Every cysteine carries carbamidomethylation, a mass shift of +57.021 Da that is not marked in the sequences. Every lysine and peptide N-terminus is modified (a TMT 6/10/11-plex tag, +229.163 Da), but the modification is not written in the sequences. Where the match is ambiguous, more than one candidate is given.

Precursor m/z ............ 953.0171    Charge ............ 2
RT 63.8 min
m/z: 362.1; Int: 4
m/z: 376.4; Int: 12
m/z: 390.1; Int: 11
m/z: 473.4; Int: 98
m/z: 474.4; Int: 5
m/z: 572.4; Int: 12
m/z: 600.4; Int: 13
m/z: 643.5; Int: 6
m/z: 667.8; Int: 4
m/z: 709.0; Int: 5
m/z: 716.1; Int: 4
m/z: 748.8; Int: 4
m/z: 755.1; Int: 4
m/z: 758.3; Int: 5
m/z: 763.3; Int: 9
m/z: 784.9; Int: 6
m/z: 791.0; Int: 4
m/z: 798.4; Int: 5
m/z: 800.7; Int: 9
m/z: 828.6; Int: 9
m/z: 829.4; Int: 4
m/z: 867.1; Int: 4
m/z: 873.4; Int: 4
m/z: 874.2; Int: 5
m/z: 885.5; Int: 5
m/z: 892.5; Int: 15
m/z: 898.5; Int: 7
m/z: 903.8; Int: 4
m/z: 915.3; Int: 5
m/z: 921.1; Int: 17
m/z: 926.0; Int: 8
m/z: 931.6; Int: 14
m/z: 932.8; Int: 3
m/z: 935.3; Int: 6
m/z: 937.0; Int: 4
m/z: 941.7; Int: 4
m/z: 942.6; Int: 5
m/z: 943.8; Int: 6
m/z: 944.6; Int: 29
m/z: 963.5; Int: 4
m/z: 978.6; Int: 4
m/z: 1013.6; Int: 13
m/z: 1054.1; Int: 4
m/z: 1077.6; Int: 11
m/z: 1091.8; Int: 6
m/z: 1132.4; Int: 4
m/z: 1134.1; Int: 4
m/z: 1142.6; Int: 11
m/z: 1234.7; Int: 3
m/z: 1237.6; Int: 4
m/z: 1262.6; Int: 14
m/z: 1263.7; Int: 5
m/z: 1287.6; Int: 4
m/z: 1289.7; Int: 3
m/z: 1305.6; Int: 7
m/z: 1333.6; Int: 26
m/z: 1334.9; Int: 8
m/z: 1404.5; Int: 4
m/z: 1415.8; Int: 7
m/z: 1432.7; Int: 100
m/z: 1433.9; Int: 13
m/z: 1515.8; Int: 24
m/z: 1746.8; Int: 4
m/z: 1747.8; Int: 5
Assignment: CPLYEANGQAVPK (confident, 99%)
Molecular formula: C79[13C]8H139N19[15N]2O24S
Calculated monoisotopic mass: 1904.0232 Da
Precursor mass error: -1.8 ppm
Bond coverage: 10 of 12
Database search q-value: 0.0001
Source protein: Lysine-specific histone demethylase 1A (KDM1A, O60341)
Measured neutral mass: 1904.020 Da
Peak assignments:
mz,ion
362.1,a1
376.4,y1
390.1,b1
473.4,y2
474.4,y2 M+1
572.4,y3 or a3
600.4,b3
643.5,y4
763.3,b4
828.6,y6
892.5,b5
942.6,y7
963.5,b6
1013.6,y8
1077.6,b7
1142.6,y9
1234.7,a9
1262.6,b9
1263.7,b9 M+1
1287.6,y10-H2O
1333.6,b10
1415.8,b11-NH3
1432.7,b11
1433.9,b11 M+1
1515.8,y12

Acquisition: The origin of the sample is Homo sapiens. The sample: fraction: 5. Cleaved with trypsin. Instrument and fragmentation method: Orbitrap Fusion Lumos, CID. Expect fragment mass errors of up to 0.5 m/z.